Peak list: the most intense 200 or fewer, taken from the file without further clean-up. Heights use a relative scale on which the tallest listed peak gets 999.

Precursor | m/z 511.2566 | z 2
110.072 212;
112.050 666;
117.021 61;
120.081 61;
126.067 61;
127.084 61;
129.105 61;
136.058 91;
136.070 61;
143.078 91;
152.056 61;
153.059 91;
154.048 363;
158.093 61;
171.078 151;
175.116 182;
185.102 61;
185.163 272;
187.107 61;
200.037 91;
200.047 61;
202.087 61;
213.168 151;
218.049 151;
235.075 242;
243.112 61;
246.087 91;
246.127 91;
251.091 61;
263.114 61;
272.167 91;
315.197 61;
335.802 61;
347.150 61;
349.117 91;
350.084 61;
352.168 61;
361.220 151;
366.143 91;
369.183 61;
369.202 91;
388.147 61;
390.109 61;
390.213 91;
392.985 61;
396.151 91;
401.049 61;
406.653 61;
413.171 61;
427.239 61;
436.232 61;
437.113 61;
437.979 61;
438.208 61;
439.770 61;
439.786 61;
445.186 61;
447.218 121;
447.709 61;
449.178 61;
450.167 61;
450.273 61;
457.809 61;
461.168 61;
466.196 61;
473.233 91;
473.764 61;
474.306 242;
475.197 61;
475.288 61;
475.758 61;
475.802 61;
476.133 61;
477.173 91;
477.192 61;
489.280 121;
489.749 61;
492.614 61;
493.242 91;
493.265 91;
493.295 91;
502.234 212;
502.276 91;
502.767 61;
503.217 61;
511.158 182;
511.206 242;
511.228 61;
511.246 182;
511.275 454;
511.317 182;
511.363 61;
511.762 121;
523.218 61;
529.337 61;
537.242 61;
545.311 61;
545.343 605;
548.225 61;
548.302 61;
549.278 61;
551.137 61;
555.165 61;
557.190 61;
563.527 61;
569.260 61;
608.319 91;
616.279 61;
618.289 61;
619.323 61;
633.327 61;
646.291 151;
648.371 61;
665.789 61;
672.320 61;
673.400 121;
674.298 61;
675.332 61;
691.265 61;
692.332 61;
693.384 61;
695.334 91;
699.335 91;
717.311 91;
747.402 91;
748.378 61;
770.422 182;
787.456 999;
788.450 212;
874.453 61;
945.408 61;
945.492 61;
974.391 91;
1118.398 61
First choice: SM(ox)NQALSVR (99%)
Modifications: oxidation on M2; Calculated monoisotopic mass: 1020.5022 Da; Precursor error: -3.5 ppm; Intensity explained: 22%; Bonds covered: 6 of 8; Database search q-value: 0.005; Precursor neutral mass: 1020.499 Da; Order taken from the database: S1-M2, S7-V8
Ion assignments: 175.116 y1, 361.220 y3, 474.306 y4, 545.343 y5, 673.400 y6, 787.456 y7, 235.075 b2, 349.117 b3, 477.173 b4, 158.093 y1-NH3, 770.422 y7-NH3, 171.078 b2-CH4SO, 449.178 a4

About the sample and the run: Derived from Cannabis sativa. The study asks how cadmium and zinc stress affect bast fibre formation in young hemp hypocotyls, and whether silicon protects against them. Plants were grown as control, silicon alone, cadmium, cadmium plus silicon, zinc, and zinc plus silicon, with 4 biological replicates each. Hypocotyl cell wall proteins were extracted in fractions and analysed by proteomics alongside microscopy. The sample: material: hypocotyl; treatment: control. The sample was digested using trypsin. How were the spectra acquired? On TripleTOF 6600, using CID.